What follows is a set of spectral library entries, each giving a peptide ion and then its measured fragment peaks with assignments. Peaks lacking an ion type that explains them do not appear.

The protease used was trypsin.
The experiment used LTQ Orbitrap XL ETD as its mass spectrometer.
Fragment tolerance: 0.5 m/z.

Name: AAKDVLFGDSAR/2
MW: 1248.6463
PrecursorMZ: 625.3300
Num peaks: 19
333.20 238 y3
386.20 256 b4
448.27 163 y4
457.29 152 a5
485.27 504 b5
486.16 149 b5 isotope
505.23 839 y5
506.29 197 y5 isotope
554.29 858 y10++
598.39 569 b6
652.33 990 y6
653.35 325 y6 isotope
745.51 246 b7
765.39 999 y7
766.41 361 y7 isotope
864.47 473 y8
865.47 181 y8 isotope
979.51 597 y9
980.56 257 y9 isotope
Chance of being right: 99%